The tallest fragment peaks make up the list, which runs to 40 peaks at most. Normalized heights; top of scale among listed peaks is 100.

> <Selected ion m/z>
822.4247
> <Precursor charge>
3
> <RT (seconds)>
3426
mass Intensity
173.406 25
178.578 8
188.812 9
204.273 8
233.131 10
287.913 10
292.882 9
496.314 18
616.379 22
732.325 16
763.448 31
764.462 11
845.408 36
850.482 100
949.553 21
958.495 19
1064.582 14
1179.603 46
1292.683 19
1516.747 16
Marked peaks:
616.379 y5
763.448 y6 +F
850.482 y7 +S
949.553 y8 +V
1064.582 y9 +D
1179.603 y10 +D
1292.683 y11 +L
732.325 b7
845.408 b8 +L
958.495 b9 +L
233.131 a2
Candidates, best first: {"M(ox)LAGIDDLLSQLDDVSFSQLLR": "90%"}
Chemical formula: C107H177N27O37S; Precursor error: +0.1 ppm; Explained intensity: 75%; Bonds covered: 10 of 21; Protein match: 50S ribosomal protein L29 (FEAC_23590, A0A0D8FRI3); Position in protein: 10-31; Taxon: Ferrimicrobium acidiphilum; Residues the ladder does not order: M1-D7, S10-Q11, S18-R22

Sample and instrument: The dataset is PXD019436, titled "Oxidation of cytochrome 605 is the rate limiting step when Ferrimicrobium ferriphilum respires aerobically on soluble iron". The sample was prepared from Ferrimicrobium acidiphilum DSM 19497. Experimental condition: strain: DSM 19497; material: cells. For digestion, trypsin was used. MS/MS on Orbitrap Fusion, fragmentation by HCD.